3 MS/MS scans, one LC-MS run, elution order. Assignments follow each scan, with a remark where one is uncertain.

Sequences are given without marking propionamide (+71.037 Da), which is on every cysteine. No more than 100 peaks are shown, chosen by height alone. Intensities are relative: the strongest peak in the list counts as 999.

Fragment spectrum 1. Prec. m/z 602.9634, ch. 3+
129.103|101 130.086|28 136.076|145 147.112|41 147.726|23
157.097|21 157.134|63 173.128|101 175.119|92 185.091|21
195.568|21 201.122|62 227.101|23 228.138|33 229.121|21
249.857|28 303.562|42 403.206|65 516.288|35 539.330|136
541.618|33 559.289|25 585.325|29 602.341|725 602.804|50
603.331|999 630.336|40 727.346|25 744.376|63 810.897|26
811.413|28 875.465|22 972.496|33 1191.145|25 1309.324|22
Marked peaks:
mz,ion
175.119,y1+
403.206,y3+
516.288,y4+
630.336,y5+
744.376,y6+
201.122,b2+
585.325,b6+
727.346,y6-NH3+
173.128,a2+
157.097,internal-SP-CO
185.091,internal-SP
136.076,immonium Y
Candidates, best first:
* ISPSSLSNNYNNINNR, probability 0.90
Mass error: +1.5 ppm | Cleavages seen: 7 of 15 | Observed mass: 1805.868 Da

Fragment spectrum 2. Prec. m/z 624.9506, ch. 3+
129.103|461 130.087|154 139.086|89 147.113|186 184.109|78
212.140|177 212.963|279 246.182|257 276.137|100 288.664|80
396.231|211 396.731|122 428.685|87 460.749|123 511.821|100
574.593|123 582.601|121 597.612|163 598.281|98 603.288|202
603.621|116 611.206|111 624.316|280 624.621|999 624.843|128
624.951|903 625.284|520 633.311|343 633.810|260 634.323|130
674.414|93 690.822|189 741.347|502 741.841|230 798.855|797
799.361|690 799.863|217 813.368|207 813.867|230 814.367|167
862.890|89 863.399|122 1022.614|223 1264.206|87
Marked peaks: -
Candidates, best first: none found
Observed mass: 1871.830 Da

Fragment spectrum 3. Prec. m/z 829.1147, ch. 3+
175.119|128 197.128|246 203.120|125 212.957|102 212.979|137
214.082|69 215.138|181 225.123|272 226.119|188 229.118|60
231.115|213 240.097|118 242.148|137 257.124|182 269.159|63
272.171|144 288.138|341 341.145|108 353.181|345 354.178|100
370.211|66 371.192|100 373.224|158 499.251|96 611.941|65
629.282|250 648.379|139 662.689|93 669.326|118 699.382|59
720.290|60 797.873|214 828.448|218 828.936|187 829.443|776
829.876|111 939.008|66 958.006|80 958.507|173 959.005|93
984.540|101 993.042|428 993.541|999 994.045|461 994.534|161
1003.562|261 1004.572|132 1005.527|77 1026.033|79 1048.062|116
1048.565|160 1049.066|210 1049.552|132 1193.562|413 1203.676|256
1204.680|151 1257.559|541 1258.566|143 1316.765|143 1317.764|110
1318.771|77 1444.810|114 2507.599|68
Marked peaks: -
Candidates, best first: not identified
Observed mass: 2484.322 Da
Part of the spectrum fits: ELQQPQDSLQLSLGNALFTKPR [z=3] - y1+ 175.119, y2+ 272.171, b3+ 371.192, b4+ 499.251, y5+ 648.379, y9+ 1003.562, y12+ 1316.765

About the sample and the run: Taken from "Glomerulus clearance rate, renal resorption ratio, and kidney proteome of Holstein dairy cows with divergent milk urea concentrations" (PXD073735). The material is from Bos taurus. Conditions of this sample: strain: German Holstein; material: kidney cortex and medulla; medium: total mixed ration, 15% crude protein. Proteolytic enzyme: trypsin. Data were collected on Q Exactive HF.